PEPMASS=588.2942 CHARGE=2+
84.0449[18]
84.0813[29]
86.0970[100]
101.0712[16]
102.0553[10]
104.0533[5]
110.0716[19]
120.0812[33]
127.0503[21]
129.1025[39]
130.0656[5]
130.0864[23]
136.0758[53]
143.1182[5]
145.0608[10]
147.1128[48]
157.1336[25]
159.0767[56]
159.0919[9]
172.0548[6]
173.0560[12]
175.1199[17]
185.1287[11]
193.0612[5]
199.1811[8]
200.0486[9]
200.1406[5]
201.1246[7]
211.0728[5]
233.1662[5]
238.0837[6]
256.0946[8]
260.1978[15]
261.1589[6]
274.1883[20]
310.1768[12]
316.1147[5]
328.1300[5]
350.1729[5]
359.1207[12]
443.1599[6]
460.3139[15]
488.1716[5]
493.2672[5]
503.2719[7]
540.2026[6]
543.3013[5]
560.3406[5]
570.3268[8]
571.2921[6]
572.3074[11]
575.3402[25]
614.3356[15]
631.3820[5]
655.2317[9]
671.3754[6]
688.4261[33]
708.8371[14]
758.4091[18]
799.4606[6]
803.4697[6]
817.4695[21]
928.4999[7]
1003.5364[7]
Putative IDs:
1. GDE(cam)ELDSLIK (0.80)
2. (cam)-GDEELDSLIK (0.05)
Measured neutral mass: 1174.574 Da
Labelled peaks (top candidate):
* 84.0449 = E-H2O immonium
* 84.0813 = K-NH3 immonium
* 86.0970 = L/I immonium
* 102.0553 = E immonium
* 129.1025 = y1-H2O
* 130.0864 = y1-NH3
* 145.0608 = a2
* 147.1128 = y1
* 173.0560 = b2
* 260.1978 = y2
* 359.1207 = b3
* 460.3139 = y4
* 493.2672 = y8-H2O^2
* 575.3402 = y5
* 688.4261 = y6
* 799.4606 = y7-H2O
* 817.4695 = y7
* 1003.5364 = y8

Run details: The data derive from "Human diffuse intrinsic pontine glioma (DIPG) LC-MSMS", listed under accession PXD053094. The sample was taken from Homo sapiens. Sample details: material: anti-Flag immunoprecipitate from whole-cell lysate; extract: Flag affinity pull-down, SDS-PAGE gel bands. Protein cleavage by trypsin. Mass spectrometer: Q Exactive HF. Fragmentation method: HCD.